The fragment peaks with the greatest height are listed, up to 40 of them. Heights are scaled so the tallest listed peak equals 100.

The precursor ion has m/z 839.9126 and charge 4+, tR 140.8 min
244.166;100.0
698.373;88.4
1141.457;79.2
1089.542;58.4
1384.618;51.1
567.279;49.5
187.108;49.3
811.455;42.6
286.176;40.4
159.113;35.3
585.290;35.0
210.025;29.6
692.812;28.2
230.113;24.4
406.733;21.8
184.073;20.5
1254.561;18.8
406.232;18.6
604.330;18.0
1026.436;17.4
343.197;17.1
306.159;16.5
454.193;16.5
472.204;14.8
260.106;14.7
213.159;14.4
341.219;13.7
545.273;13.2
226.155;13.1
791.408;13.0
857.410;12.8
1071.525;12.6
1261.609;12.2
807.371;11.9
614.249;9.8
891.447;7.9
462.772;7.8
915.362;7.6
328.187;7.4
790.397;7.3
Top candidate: SVVLDQANNFQAMTQLVIPEWDHFVDDPK
Confidence in the match: possible
Observed mass: 3355.621 Da
Matched peaks: 159.113: a2; 187.108: b2; 226.155: y2-H2O; 244.166: y2; 286.176: b3; 328.187: int VLD; 341.219: int QLV; 343.197: int TQL; 692.812: y11 2+; 857.410: y7; 1384.618: y11

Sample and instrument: Material from Salmo salar was analysed. Plasma diluted to 40 µg protein, in-solution trypsin digestion, ZipTip C18 cleanup; nanoLC on 50 cm Acclaim PepMap C18 coupled to Q Exactive, DDA top-10 HCD, label-free MS1 quantification with MaxQuant. Recorded for this sample: material: blood plasma. The digesting enzyme was trypsin. The instrument in this experiment was Q Exactive.